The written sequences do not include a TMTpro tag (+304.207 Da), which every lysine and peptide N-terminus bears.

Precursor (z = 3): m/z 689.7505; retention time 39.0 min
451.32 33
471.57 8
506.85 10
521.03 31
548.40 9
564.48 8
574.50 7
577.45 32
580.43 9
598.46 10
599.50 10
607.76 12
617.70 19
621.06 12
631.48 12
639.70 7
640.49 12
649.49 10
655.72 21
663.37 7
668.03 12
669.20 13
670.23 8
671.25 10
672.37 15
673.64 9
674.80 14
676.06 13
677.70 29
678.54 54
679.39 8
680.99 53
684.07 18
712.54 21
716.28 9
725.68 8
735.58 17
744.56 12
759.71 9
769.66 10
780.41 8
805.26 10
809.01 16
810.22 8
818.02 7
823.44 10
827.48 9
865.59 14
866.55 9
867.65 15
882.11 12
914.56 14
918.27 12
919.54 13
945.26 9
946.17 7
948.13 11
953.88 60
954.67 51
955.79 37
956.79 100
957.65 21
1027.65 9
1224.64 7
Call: KFGVLSDNFK [firm, 99%]
Modified residues: only the fixed ones | Formula: C78[13C]21H158N16[15N]6O24 | Mass error: -2.4 ppm | Cleavages seen: 7 of 9 | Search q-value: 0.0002 | Protein: Amidophosphoribosyltransferase (PPAT, Q06203)
Annotated peaks: 451.32 (y1), 471.57 (b3 2+), 521.03 (b4 2+), 577.45 (b5 2+), 580.43 (y2-H2O), 598.46 (y2), 621.06 (b6 2+), 678.54 (b7 2+), 684.07 (precursor-H2O 3+), 712.54 (y3), 735.58 (b8 2+), 809.01 (b9 2+), 827.48 (y4), 867.65 (b2-NH3), 914.56 (y5), 1027.65 (y6)

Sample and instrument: Source species: Homo sapiens. Trypsin digestion with RapiGest, TMTpro 16plex labelling, C18 SPE, Accucore150 column 180 min gradient, Orbitrap Fusion Lumos, MS3 TMT with real-time search. Experimental condition: strain: HEK293T; material: cultured cells; extract: AHA-labelled newly synthesized proteins, streptavidin enrichment. The protein sample was treated with trypsin for digestion. Precursors were fragmented using CID; instrument: Orbitrap Fusion Lumos. Low-resolution MS/MS; allow 0.5 m/z on fragment masses.